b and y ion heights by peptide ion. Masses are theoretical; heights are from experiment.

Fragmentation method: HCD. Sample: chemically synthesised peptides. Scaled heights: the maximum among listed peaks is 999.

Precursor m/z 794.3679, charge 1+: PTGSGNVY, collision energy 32
• 514.226 999 = b6
• 613.294 924 = b7
• 343.161 351 = b4
• 596.267 276 = y6
• 199.108 191 = b2
• 256.129 191 = b3
• 400.183 149 = b5
• 281.150 96 = y2

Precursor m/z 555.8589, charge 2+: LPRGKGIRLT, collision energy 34
• 439.788 999 = b8++
• 744.473 400 = y7
• 499.317 300 = y9++
• 496.330 280 = b9++
• 450.791 230 = y8++
• 367.245 140 = b3
• 559.356 110 = y5
• 722.467 90 = b7
• 120.066 80 = y1
• 552.362 60 = b5
• 687.451 60 = y6
• 609.383 50 = b6
• 211.144 40 = b2
• 233.150 40 = y2
• 389.251 30 = y3
• 424.267 30 = b4

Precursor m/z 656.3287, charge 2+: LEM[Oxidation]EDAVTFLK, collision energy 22
• 535.265 999 = y9++
• 1069.523 689 = y9
• 243.134 519 = b2
• 922.488 330 = y8
• 508.313 320 = y4
• 599.787 310 = y10++
• 793.445 200 = y7
• 390.169 180 = b3
• 678.419 140 = y6
• 804.344 120 = b7
• 147.113 110 = y1
• 407.265 110 = y3
• 607.381 110 = y5
• 260.197 90 = y2
• 519.212 90 = b4
• 634.239 80 = b5
• 1165.545 60 = b10
• 1198.566 60 = y10
• 705.276 50 = b6
• 905.392 50 = b8
• 1052.460 50 = b9

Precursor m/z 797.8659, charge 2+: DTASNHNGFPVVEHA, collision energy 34
• 227.114 999 = y2
• 944.386 380 = b9
• 356.156 290 = y3
• 651.346 270 = y6
• 455.225 190 = y4
• 626.253 160 = b6
• 1140.507 130 = b11
• 740.296 100 = b7
• 217.082 90 = b2
• 521.223 80 = b10++
• 855.436 80 = y8
• 969.479 80 = y9
• 1368.618 70 = b13
• 797.317 60 = b8
• 1239.575 50 = b12
• 288.119 40 = b3
• 553.773 40 = y10++
• 554.293 40 = y5
• 1106.538 40 = y10
• 375.151 30 = b4
• 654.310 30 = y12++
• 1041.438 30 = b10
• 472.696 20 = b9++
• 610.794 20 = y11++

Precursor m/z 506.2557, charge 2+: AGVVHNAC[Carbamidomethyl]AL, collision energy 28
• 809.372 999 = b8
• 880.409 829 = b9
• 132.102 649 = y1
• 203.139 599 = y2
• 649.342 500 = b7
• 405.190 300 = b8++
• 578.305 230 = b6
• 464.262 150 = b5
• 228.134 130 = b3
• 784.377 130 = y7
• 440.708 110 = b9++
• 325.174 90 = b7++
• 363.170 90 = y3
• 685.309 80 = y6
• 129.066 60 = b2
• 883.445 60 = y8
• 940.467 50 = y9
• 327.203 30 = b4

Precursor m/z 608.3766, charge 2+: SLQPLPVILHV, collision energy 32
• 887.571 999 = y8
• 677.434 759 = y6
• 255.145 460 = y2
• 201.123 430 = b2
• 339.221 280 = y6++
• 368.229 250 = y3
• 481.313 230 = y4
• 329.182 170 = b3
• 790.519 90 = y7
• 580.382 50 = y5
• 395.763 30 = y7++
• 426.235 20 = b4
• 444.289 10 = y8++
• 539.319 10 = b5

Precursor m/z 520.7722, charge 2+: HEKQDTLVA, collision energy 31
• 852.421 999 = b7
• 426.714 709 = b7++
• 189.123 599 = y2
• 638.289 500 = b5
• 370.172 340 = b6++
• 267.109 320 = b2
• 739.337 250 = b6
• 395.204 220 = b3
• 476.248 210 = b8++
• 319.648 180 = b5++
• 523.262 140 = b4

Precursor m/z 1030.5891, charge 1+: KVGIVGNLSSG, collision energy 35
• 497.345 999 = b5
• 398.276 719 = b4
• 781.493 709 = b8
• 668.409 669 = b7
• 868.525 320 = b9
• 285.192 240 = b3
• 633.320 240 = y7
• 228.171 170 = b2
• 955.557 160 = b10
• 803.426 90 = y9
• 250.103 60 = y3
• 363.187 60 = y4
• 534.252 60 = y6
• 163.071 50 = y2
• 902.494 50 = y10
• 477.230 40 = y5